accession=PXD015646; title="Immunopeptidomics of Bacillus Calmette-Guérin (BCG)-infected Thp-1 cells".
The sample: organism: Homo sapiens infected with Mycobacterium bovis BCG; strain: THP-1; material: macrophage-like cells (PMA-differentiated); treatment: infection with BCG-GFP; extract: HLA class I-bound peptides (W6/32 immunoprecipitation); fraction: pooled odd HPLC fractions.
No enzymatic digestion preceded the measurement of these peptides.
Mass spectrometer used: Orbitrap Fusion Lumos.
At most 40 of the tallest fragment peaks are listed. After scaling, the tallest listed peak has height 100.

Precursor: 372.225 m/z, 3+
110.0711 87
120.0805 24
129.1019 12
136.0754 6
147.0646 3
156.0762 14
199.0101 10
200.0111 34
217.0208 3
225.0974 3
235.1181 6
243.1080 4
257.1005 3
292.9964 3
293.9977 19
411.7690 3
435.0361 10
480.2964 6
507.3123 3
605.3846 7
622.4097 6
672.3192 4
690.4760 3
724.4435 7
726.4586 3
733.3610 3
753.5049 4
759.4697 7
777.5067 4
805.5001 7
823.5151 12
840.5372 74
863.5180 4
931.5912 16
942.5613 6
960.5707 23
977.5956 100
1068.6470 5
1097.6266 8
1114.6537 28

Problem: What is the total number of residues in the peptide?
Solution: 9 amino acid residues.

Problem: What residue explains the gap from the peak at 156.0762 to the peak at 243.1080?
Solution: Observed difference: 87.0318. Matching residue: serine (S). Residue mass: 87.0320.

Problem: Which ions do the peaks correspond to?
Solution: 110.0711 = immonium H, 156.0762 = y1, 225.0974 = y2-H2O, 235.1181 = b2, 243.1080 = y2, 480.2964 = b8++, 622.4097 = int(PRVIR), 724.4435 = y6, 759.4697 = b6, 863.5180 = y7-NH3, 942.5613 = b8-NH3, 960.5707 = y8-NH3, 977.5956 = y8, 1114.6537 = parent

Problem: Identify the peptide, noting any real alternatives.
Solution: HPRVIRISH - 99%